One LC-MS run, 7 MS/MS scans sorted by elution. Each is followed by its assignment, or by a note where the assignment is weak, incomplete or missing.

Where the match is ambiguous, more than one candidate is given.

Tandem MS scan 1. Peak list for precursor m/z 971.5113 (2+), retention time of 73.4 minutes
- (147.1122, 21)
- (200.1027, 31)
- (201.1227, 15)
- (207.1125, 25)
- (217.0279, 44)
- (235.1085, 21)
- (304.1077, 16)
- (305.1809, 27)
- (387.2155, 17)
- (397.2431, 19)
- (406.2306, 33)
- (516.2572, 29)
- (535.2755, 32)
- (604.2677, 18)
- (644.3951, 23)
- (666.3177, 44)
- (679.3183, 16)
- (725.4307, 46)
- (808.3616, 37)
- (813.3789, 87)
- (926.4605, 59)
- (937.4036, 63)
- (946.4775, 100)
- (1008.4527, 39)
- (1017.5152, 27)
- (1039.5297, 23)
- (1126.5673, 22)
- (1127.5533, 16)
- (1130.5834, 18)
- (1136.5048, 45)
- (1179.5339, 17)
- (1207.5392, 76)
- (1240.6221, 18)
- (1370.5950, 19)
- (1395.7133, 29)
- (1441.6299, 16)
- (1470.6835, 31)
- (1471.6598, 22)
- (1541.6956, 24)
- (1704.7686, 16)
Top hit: LTVTMPHTDGMLPVISTK picked at isotope +1
Confidence: very weak
Explained peaks:
- (147.1122, 21) <y1>
- (200.1027, 31) <?>
- (201.1227, 15) <?>
- (207.1125, 25) <?>
- (217.0279, 44) <?>
- (235.1085, 21) <?>
- (304.1077, 16) <?>
- (305.1809, 27) <?>
- (387.2155, 17) <?>
- (397.2431, 19) <b4-H2O>
- (406.2306, 33) <?>
- (516.2572, 29) <?>
- (535.2755, 32) <?>
- (604.2677, 18) <?>
- (644.3951, 23) <y6>
- (666.3177, 44) <?>
- (679.3183, 16) <?>
- (725.4307, 46) <?>
- (808.3616, 37) <?>
- (813.3789, 87) <?>
- (926.4605, 59) <?>
- (937.4036, 63) <?>
- (946.4775, 100) <?>
- (1008.4527, 39) <?>
- (1017.5152, 27) <?>
- (1039.5297, 23) <?>
- (1126.5673, 22) <?>
- (1127.5533, 16) <?>
- (1130.5834, 18) <?>
- (1136.5048, 45) <?>
- (1179.5339, 17) <?>
- (1207.5392, 76) <?>
- (1240.6221, 18) <?>
- (1370.5950, 19) <?>
- (1395.7133, 29) <y13>
- (1441.6299, 16) <?>
- (1470.6835, 31) <?>
- (1471.6598, 22) <?>
- (1541.6956, 24) <?>
- (1704.7686, 16) <?>

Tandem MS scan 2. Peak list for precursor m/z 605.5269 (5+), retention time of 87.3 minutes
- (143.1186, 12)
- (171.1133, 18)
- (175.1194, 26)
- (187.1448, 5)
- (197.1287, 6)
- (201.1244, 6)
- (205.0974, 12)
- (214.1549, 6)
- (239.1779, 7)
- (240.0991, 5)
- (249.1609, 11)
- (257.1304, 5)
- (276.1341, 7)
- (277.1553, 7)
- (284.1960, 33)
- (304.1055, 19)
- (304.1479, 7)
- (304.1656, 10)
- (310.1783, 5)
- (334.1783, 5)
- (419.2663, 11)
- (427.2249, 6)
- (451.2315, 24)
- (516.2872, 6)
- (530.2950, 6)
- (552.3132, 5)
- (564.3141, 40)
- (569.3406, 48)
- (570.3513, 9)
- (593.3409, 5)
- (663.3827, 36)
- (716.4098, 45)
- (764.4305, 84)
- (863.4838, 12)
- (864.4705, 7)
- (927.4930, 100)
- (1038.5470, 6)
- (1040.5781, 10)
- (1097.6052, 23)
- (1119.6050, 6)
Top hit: RLALDFFQQITTGVHYIHSEQLIHR picked at isotope +1
Confidence: strong
Explained peaks:
- (143.1186, 12) <?>
- (171.1133, 18) <?>
- (175.1194, 26) <y1>
- (187.1448, 5) <?>
- (197.1287, 6) <?>
- (201.1244, 6) <?>
- (205.0974, 12) <?>
- (214.1549, 6) <?>
- (239.1779, 7) <?>
- (240.0991, 5) <?>
- (249.1609, 11) <?>
- (257.1304, 5) <?>
- (276.1341, 7) <?>
- (277.1553, 7) <?>
- (284.1960, 33) <?>
- (304.1055, 19) <?>
- (304.1479, 7) <?>
- (304.1656, 10) <?>
- (310.1783, 5) <?>
- (334.1783, 5) <?>
- (419.2663, 11) <?>
- (427.2249, 6) <?>
- (451.2315, 24) <?>
- (516.2872, 6) <?>
- (530.2950, 6) <?>
- (552.3132, 5) <b5-NH3>
- (564.3141, 40) <?>
- (569.3406, 48) <b5>
- (570.3513, 9) <?>
- (593.3409, 5) <?>
- (663.3827, 36) <?>
- (716.4098, 45) <b6>
- (764.4305, 84) <?>
- (863.4838, 12) <b7>
- (864.4705, 7) <b15²⁺>
- (927.4930, 100) <?>
- (1038.5470, 6) <?>
- (1040.5781, 10) <?>
- (1097.6052, 23) <?>
- (1119.6050, 6) <b9>

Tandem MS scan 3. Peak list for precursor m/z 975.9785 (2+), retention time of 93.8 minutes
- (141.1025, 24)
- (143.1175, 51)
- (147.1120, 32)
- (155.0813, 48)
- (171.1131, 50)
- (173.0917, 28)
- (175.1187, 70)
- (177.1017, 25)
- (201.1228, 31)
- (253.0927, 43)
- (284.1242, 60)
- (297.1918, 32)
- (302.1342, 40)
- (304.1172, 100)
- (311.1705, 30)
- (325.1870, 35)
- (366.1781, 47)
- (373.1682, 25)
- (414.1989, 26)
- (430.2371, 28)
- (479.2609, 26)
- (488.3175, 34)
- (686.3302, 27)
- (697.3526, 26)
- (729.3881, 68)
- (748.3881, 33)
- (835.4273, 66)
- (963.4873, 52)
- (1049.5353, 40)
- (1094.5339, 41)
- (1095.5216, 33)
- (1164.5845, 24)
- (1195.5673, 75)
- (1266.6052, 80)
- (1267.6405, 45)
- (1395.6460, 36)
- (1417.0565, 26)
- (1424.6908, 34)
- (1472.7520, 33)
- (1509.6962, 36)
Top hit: GILSANEATMQSMESLLR
Confidence: strong
Explained peaks:
- (141.1025, 24) <?>
- (143.1175, 51) <a2>
- (147.1120, 32) <?>
- (155.0813, 48) <?>
- (171.1131, 50) <b2>
- (173.0917, 28) <?>
- (175.1187, 70) <y1>
- (177.1017, 25) <?>
- (201.1228, 31) <?>
- (253.0927, 43) <?>
- (284.1242, 60) <internal-EAT-H2O>
- (297.1918, 32) <?>
- (302.1342, 40) <internal-EAT>
- (304.1172, 100) <?>
- (311.1705, 30) <?>
- (325.1870, 35) <?>
- (366.1781, 47) <?>
- (373.1682, 25) <?>
- (414.1989, 26) <?>
- (430.2371, 28) <?>
- (479.2609, 26) <?>
- (488.3175, 34) <y4>
- (686.3302, 27) <?>
- (697.3526, 26) <?>
- (729.3881, 68) <?>
- (748.3881, 33) <y6>
- (835.4273, 66) <y7>
- (963.4873, 52) <y8>
- (1049.5353, 40) <?>
- (1094.5339, 41) <y9>
- (1095.5216, 33) <?>
- (1164.5845, 24) <?>
- (1195.5673, 75) <y10>
- (1266.6052, 80) <y11>
- (1267.6405, 45) <?>
- (1395.6460, 36) <y12>
- (1417.0565, 26) <?>
- (1424.6908, 34) <?>
- (1472.7520, 33) <?>
- (1509.6962, 36) <y13>

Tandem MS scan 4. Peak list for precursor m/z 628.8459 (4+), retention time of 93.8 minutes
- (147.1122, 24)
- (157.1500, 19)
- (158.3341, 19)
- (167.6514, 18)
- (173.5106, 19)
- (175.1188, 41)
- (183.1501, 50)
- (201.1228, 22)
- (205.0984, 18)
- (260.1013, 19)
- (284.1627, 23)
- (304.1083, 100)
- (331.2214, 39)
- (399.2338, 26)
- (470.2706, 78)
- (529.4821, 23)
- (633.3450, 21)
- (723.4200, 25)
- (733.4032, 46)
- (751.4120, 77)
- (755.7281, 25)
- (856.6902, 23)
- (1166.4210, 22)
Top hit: LREAPPSPLTSLALLDEYVDRR picked at isotope +1
Confidence: strong
Explained peaks:
- (147.1122, 24) <?>
- (157.1500, 19) <?>
- (158.3341, 19) <?>
- (167.6514, 18) <?>
- (173.5106, 19) <?>
- (175.1188, 41) <y1>
- (183.1501, 50) <?>
- (201.1228, 22) <internal-SL>
- (205.0984, 18) <?>
- (260.1013, 19) <?>
- (284.1627, 23) <b5²⁺>
- (304.1083, 100) <?>
- (331.2214, 39) <y2>
- (399.2338, 26) <b3>
- (470.2706, 78) <b4>
- (529.4821, 23) <?>
- (633.3450, 21) <?>
- (723.4200, 25) <?>
- (733.4032, 46) <b7-H2O>
- (751.4120, 77) <b7>
- (755.7281, 25) <?>
- (856.6902, 23) <?>
- (1166.4210, 22) <?>

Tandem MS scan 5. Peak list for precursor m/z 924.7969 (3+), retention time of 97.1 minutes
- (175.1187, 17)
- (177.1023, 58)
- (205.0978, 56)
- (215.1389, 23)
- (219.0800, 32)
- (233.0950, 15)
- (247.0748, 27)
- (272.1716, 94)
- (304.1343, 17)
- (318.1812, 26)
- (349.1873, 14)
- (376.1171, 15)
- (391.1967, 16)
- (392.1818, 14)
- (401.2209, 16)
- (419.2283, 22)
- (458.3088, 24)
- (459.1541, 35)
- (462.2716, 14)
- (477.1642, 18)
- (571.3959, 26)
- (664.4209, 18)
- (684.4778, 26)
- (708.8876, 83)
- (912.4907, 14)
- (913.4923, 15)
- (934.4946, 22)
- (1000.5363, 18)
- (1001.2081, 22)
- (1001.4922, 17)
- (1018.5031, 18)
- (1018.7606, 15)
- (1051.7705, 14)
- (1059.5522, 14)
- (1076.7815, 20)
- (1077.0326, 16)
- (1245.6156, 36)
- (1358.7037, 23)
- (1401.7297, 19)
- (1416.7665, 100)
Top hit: DMETIGFAVYEVPPELMGQPAVHLK picked at isotope +1
Confidence: weak
Explained peaks:
- (175.1187, 17) <?>
- (177.1023, 58) <?>
- (205.0978, 56) <?>
- (215.1389, 23) <?>
- (219.0800, 32) <a2>
- (233.0950, 15) <?>
- (247.0748, 27) <b2>
- (272.1716, 94) <?>
- (304.1343, 17) <?>
- (318.1812, 26) <internal-IGF>
- (349.1873, 14) <?>
- (376.1171, 15) <b3>
- (391.1967, 16) <?>
- (392.1818, 14) <internal-VYE>
- (401.2209, 16) <?>
- (419.2283, 22) <internal-TIGF>
- (458.3088, 24) <?>
- (459.1541, 35) <b4-H2O>
- (462.2716, 14) <?>
- (477.1642, 18) <b4>
- (571.3959, 26) <?>
- (664.4209, 18) <y6>
- (684.4778, 26) <?>
- (708.8876, 83) <y13²⁺>
- (912.4907, 14) <?>
- (913.4923, 15) <?>
- (934.4946, 22) <?>
- (1000.5363, 18) <?>
- (1001.2081, 22) <?>
- (1001.4922, 17) <?>
- (1018.5031, 18) <?>
- (1018.7606, 15) <?>
- (1051.7705, 14) <?>
- (1059.5522, 14) <?>
- (1076.7815, 20) <?>
- (1077.0326, 16) <?>
- (1245.6156, 36) <?>
- (1358.7037, 23) <?>
- (1401.7297, 19) <?>
- (1416.7665, 100) <y13>

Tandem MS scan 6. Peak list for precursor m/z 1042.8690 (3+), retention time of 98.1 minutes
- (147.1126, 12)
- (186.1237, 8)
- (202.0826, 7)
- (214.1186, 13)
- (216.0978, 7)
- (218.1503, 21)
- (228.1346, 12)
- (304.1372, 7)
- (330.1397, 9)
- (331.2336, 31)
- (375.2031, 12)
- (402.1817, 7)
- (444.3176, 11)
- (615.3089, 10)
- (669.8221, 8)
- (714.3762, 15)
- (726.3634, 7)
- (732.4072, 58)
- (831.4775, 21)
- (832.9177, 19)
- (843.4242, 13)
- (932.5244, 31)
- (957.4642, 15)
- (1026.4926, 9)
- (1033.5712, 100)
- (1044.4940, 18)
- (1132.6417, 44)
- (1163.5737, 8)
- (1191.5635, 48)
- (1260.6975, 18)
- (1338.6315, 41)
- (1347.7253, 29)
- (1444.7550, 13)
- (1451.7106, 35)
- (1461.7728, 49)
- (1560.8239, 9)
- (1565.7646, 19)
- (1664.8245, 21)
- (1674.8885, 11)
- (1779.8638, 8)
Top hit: TLREDVENSFFLNVNSQVTTVC[Carbamidomethyl]QILAK picked at isotope +1
Confidence: very strong
Explained peaks:
- (147.1126, 12) <y1>
- (186.1237, 8) <b3²⁺>
- (202.0826, 7) <internal-NS>
- (214.1186, 13) <internal-NV>
- (216.0978, 7) <internal-SQ>
- (218.1503, 21) <y2>
- (228.1346, 12) <internal-LN>
- (304.1372, 7) <?>
- (330.1397, 9) <internal-NSQ>
- (331.2336, 31) <y3>
- (375.2031, 12) <internal-FLN>
- (402.1817, 7) <internal-C[Carbamidomethyl]QI>
- (444.3176, 11) <y4>
- (615.3089, 10) <b5>
- (669.8221, 8) <b11²⁺>
- (714.3762, 15) <b6>
- (726.3634, 7) <b12²⁺>
- (732.4072, 58) <y6>
- (831.4775, 21) <y7>
- (832.9177, 19) <b14²⁺>
- (843.4242, 13) <b7>
- (932.5244, 31) <y8>
- (957.4642, 15) <b8>
- (1026.4926, 9) <b9-H2O>
- (1033.5712, 100) <y9>
- (1044.4940, 18) <b9>
- (1132.6417, 44) <y10>
- (1163.5737, 8) <a10>
- (1191.5635, 48) <b10>
- (1260.6975, 18) <y11>
- (1338.6315, 41) <b11>
- (1347.7253, 29) <y12>
- (1444.7550, 13) <y13-NH3>
- (1451.7106, 35) <b12>
- (1461.7728, 49) <y13>
- (1560.8239, 9) <?>
- (1565.7646, 19) <b13>
- (1664.8245, 21) <b14>
- (1674.8885, 11) <y15>
- (1779.8638, 8) <?>

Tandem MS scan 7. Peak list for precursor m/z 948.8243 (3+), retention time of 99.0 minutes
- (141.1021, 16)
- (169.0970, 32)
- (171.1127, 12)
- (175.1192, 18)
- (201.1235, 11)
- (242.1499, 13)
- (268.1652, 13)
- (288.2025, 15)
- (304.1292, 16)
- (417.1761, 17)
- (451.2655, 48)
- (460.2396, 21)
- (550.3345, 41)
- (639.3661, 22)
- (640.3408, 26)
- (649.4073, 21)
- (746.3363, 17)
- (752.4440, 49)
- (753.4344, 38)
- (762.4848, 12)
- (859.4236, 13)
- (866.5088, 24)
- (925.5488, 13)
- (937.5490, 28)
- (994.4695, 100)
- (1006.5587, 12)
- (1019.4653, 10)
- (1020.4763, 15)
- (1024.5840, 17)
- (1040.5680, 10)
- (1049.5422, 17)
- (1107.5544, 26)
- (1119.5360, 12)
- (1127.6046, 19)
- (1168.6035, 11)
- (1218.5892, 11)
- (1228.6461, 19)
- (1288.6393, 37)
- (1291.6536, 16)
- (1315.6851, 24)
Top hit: RTPVADLLASFNDQSTSDYLVVYLR picked at isotope +1
Confidence: very strong
Explained peaks:
- (141.1021, 16) <?>
- (169.0970, 32) <?>
- (171.1127, 12) <internal-VA>
- (175.1192, 18) <y1>
- (201.1235, 11) <?>
- (242.1499, 13) <?>
- (268.1652, 13) <internal-PVA>
- (288.2025, 15) <y2>
- (304.1292, 16) <?>
- (417.1761, 17) <?>
- (451.2655, 48) <y3>
- (460.2396, 21) <?>
- (550.3345, 41) <y4>
- (639.3661, 22) <?>
- (640.3408, 26) <b6>
- (649.4073, 21) <y5>
- (746.3363, 17) <?>
- (752.4440, 49) <?>
- (753.4344, 38) <b7>
- (762.4848, 12) <y6>
- (859.4236, 13) <?>
- (866.5088, 24) <b8>
- (925.5488, 13) <y7>
- (937.5490, 28) <b9>
- (994.4695, 100) <?>
- (1006.5587, 12) <b10-H2O>
- (1019.4653, 10) <?>
- (1020.4763, 15) <?>
- (1024.5840, 17) <b10>
- (1040.5680, 10) <y8>
- (1049.5422, 17) <?>
- (1107.5544, 26) <?>
- (1119.5360, 12) <?>
- (1127.6046, 19) <y9>
- (1168.6035, 11) <?>
- (1218.5892, 11) <?>
- (1228.6461, 19) <y10>
- (1288.6393, 37) <?>
- (1291.6536, 16) <?>
- (1315.6851, 24) <y11>

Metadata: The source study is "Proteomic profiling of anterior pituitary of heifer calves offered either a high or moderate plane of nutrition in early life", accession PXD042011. The sample was obtained from Bos taurus. Experimental condition: material: anterior pituitary; time: 21 weeks of age. Digestion enzyme: trypsin. Spectra were acquired by HCD fragmentation; the instrument was Q Exactive HF.